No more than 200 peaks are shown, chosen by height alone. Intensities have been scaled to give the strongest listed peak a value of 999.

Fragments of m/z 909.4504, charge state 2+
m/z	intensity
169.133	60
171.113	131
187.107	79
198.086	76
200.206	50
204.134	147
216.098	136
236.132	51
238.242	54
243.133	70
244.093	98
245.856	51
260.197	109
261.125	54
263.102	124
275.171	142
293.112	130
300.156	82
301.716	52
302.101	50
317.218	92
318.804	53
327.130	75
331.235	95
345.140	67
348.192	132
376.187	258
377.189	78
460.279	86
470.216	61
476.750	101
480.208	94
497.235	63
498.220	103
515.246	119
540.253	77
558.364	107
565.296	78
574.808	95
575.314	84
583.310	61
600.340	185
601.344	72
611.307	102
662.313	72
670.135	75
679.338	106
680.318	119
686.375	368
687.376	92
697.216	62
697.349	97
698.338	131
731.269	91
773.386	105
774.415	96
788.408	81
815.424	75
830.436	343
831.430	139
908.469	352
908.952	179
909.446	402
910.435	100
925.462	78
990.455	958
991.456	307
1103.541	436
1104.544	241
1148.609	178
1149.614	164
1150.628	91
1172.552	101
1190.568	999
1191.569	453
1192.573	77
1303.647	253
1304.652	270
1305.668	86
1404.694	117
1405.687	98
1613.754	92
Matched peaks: y11 at 1190.57, y9 at 990.46, y11 M+1 at 1191.57, y10 at 1103.54, prec 2+ at 909.45, y6 at 686.38, y8 at 830.44, y9 M+1 at 991.46, y12 M+1 at 1304.65, y12 at 1303.65, y10 M+1 at 1104.54, int NT at 216.10, b2 at 171.11, b7-NH3 at 698.34, b5 at 515.25, y13 at 1404.69, y2 at 260.20, b5-NH3 at 498.22, b6-NH3 at 611.31, y11-H2O at 1172.55, int EN at 244.09, y13 M+1 at 1405.69, b7-H2O at 697.35, y3 at 331.24, y6 M+1 at 687.38, y4 at 460.28, b3 at 300.16, y11 M+2 at 1192.57, int NT-H2O at 198.09, int ENT-H2O at 327.13, int LE at 243.13, int ENT at 345.14, b5-H2O at 497.24
Proposed sequence: GLENTLSIC[Carbamidomethyl]GSPEEALK
Est. probability: 0.99
PTMs: carbamidomethylation on C9; Mass error: -0.8 ppm; Intensity explained: 59%; Backbone bonds with an ion: 12 of 16; From protein: FAD/NAD(P)-binding domain-containing protein (aq_788, O66978); Location: 112-128

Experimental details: Species: Aquifex aeolicus. Digestion: trypsin. Instrument and fragmentation method: Q Exactive, HCD.